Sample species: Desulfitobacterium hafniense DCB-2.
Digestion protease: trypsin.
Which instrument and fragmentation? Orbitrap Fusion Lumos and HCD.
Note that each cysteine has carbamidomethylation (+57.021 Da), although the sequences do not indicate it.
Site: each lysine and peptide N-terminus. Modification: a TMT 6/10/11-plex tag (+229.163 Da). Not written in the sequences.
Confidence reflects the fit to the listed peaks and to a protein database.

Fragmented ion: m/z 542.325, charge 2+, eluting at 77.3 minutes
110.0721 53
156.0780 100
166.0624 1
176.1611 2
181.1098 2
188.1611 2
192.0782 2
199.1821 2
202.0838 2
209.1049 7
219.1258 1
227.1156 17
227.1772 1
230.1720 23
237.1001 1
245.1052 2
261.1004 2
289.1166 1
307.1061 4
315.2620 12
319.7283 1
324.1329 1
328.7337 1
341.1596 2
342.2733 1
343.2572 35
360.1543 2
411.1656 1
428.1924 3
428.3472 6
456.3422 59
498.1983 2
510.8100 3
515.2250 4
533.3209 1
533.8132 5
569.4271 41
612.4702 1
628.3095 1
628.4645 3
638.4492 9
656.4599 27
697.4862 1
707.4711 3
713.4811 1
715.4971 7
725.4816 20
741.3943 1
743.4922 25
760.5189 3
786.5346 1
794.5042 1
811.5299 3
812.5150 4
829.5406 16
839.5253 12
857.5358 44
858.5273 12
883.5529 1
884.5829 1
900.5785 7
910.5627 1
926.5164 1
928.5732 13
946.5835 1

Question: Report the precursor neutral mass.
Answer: M = (m/z − 1.00728) × 2 = 1082.635 Da.

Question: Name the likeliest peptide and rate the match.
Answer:
1. LLISSNAH	0.99

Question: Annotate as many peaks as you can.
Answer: 156.0780 (y1+), 456.3422 (b2+), 110.0721 (imm H), 857.5358 (b6+), 569.4271 (b3+), 343.2572 (b1+), 656.4599 (b4+), 743.4922 (b5+), 230.1720 (whole tag), 725.4816 (b5-H2O+), 227.1156 (y2+), 829.5406 (a6+), 928.5732 (b7+), 315.2620 (a1+), 839.5253 (b6-H2O+), 638.4492 (b4-H2O+), 900.5785 (a7+), 209.1049 (y2-H2O+), 715.4971 (a5+), 428.3472 (a2+), 533.8132 (p-NH3++), 515.2250 (y5+), 428.1924 (y4+), 628.4645 (a4+), 498.1983 (y5-NH3+), 341.1596 (y3+), 202.0838 (internal SN), 360.1543 (internal SSNA), 199.1821 (internal LI-CO), 324.1329 (y3-NH3+), 411.1656 (y4-NH3+), 910.5627 (b7-H2O+), 289.1166 (internal SSN), 533.3209 (p-H2O++), 741.3943 (y7+), 227.1772 (internal LI), 628.3095 (y6+)